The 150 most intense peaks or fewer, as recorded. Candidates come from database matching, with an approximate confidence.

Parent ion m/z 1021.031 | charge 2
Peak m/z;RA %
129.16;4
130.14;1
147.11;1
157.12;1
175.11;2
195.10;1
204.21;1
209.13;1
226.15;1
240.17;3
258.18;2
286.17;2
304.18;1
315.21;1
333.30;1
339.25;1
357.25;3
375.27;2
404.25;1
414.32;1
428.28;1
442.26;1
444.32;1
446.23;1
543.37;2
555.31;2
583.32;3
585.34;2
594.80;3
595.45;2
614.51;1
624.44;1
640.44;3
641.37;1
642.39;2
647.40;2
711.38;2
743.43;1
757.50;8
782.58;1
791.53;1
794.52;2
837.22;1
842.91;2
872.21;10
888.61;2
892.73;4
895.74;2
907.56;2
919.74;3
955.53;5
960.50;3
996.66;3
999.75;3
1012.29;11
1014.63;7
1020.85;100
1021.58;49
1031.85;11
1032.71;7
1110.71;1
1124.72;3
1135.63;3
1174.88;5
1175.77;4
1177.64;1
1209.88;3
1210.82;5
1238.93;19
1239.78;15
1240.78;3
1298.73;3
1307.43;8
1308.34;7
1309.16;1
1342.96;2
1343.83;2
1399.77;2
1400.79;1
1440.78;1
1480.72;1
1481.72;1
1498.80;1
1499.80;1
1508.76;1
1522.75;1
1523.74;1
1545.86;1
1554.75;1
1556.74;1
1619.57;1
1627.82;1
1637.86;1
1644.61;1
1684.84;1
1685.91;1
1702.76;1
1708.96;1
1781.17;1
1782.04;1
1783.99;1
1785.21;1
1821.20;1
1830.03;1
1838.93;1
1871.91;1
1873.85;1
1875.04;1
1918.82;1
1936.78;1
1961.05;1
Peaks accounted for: precursor-H2O++ 1012.29; y_1-H2O+ 129.16; y_16++ 892.73; b_3+ 357.25; y_10+ 1135.63; b_16++ 919.74; y_11+ 1298.73; b_2-H2O+ 240.17; y_12+ 1399.77; y_8+ 907.56; b_2+ 258.18; b_6+ 642.39; y_7+ 794.52; b_5+ 543.37; b_8-H2O+ 888.61; y_15++ 842.91; y_6+ 647.40; y_4+ 404.25; y_2+ 204.21; y_1+ 147.11; y_12+ 13C 1400.79; b_6-H2O+ 624.44; b_3-H2O+ 339.25; b_7+ 743.43; y_3+ 333.30; a_6+ 614.51; y_3-H2O+ 315.21; y_13+ 1498.80; b_4+ 414.32; y_13+ 13C 1499.80; y_13-NH3+ 1481.72; y_13-H2O+ 1480.72; b_15+ 1708.96; b_14+ 1637.86
Top hit: EKVGEVTYVELFKDAEGK 0.98
Modifications: none
Molecular formula: C92H145N21O31
Calculated monoisotopic mass: 2040.0415 Da
Intensity explained: 17%
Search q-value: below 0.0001
From protein: Myelin expression factor 2 (Myef2, Q8C854)
Organism: Mus musculus
Neutral mass: 2040.047 Da
Order not shown by the fragments: E1-K2, V9-E10, K13-D14

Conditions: Sample organism: Mus musculus. The sample: strain: TX1072 female embryonic stem cell line or derived clone; material: embryonic stem cell nuclear extract; extract: anti-FLAG immunoprecipitation, on-bead digest. The proteins had been digested by trypsin. Instrument: Orbitrap Fusion (fragmentation by HCD). The fragment scans are low resolution (about ±0.5 m/z).